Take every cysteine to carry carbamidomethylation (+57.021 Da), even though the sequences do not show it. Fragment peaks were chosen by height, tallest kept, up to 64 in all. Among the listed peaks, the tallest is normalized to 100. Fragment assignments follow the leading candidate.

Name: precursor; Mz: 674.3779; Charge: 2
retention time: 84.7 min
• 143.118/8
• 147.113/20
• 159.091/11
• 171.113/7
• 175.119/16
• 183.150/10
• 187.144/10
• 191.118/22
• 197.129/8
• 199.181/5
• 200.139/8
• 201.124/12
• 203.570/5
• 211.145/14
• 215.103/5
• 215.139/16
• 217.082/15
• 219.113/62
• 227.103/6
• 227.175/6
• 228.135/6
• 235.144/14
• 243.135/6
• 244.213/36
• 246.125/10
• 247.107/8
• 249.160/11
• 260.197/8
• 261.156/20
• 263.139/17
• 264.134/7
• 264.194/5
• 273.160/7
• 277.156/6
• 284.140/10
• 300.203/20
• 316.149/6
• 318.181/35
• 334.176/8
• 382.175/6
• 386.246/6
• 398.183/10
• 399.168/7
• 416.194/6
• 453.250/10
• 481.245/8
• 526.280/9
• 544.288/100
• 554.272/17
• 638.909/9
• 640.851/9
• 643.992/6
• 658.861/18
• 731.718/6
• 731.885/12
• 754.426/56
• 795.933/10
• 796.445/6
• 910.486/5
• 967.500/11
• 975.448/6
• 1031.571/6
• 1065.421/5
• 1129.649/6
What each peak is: 544.288 = y4, 219.113 = b2, 754.426 = y6, 318.181 = b3, 191.118 = a2, 261.156 = y2, 147.113 = y1, 159.091 = imm(W), 398.183 = internal-PWN, 453.250 = a4, 526.280 = y4-H2O, 481.245 = b4, 334.176 = internal-AVY, 1129.649 = y9
Match: FAVYIPIPWNK
Estimated confidence: almost certain, 99%
Not ruled out: n/a
Mods: none; Molecular formula: C69H98N14O14; Monoisotopic mass: 1346.7387 Da; Precursor error: +1.9 ppm; Share of listed intensity explained: 44%; Backbone bonds with an ion: 7 of 10; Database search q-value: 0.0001; Protein: Nucleoside transporter, putative (EHI_169580, C4M8V2); Location: 271-281; Taxon: Entamoeba histolytica; Observed mass: 1346.741 Da

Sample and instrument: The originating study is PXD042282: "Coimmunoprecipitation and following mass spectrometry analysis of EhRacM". The material is from Entamoeba histolytica HM-1:IMSS. Experimental condition: strain: HM-1:IMSS; material: trophozoites; genotype: HA-EhRacM overexpression; treatment: DSP crosslinking; medium: BIS medium; extract: anti-HA co-immunoprecipitation eluate. Cleavage enzyme: trypsin. Instrument | Orbitrap Fusion Lumos.